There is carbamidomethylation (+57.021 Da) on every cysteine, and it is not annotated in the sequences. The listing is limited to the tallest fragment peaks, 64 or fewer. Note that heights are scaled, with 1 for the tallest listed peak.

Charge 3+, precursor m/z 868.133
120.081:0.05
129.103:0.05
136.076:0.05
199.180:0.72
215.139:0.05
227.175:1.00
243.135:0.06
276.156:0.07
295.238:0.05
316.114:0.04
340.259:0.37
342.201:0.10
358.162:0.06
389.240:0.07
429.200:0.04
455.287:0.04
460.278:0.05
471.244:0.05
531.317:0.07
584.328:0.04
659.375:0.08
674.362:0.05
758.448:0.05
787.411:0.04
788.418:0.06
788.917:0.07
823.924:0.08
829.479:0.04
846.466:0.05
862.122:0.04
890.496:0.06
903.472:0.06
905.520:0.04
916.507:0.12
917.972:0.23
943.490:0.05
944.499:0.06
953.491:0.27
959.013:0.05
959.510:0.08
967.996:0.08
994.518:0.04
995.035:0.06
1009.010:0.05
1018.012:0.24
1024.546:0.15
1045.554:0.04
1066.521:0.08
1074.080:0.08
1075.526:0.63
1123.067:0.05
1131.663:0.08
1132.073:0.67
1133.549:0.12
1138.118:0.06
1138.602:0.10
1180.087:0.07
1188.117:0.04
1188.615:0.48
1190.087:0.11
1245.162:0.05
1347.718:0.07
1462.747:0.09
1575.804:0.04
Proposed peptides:
1) ILILDEATSALDSESKSAVQAALEK 0.99
Chemical formula: C112H192N28O42 | Calculated monoisotopic mass: 2601.3749 Da | Matched intensity: 80% | Order not fixed by the main ion series: T8-S9, S13-K16, E24-K25
Annotation: b2 at 227.175; a2 at 199.180; y22++ at 1132.073; y21++ at 1075.526; y23++ at 1188.615; b3 at 340.259; y19++ at 953.491; y20++ at 1018.012; y18++ at 917.972; y9 at 916.507; internal-ILD at 342.201; y14 at 1462.747; y21-H2O++ at 1066.521; y16++ at 823.924; y6 at 659.375; y23-NH3++ at 1180.087; y15++ isotope at 788.917; y5 at 531.317; y13 at 1347.718; y3 at 389.240; y2 at 276.156; y15++ at 788.418; y19-H2O++ at 944.499; internal-LE at 243.135; internal-LDE at 358.162; y7 at 758.448; y24++ at 1245.162; internal-LE-CO at 215.139; y1-H2O at 129.103; y20-H2O++ at 1009.010; y22-H2O++ at 1123.067; y13++ at 674.362; y4 at 460.278; internal-ILDE at 471.244; internal-DEA at 316.114; internal-LDEA at 429.200; y8 at 829.479; precursor-H2O+++ at 862.122; internal-LILD at 455.287; y15 at 1575.804

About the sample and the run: Precursors were fragmented using HCD. Sample: chemically synthesised peptides.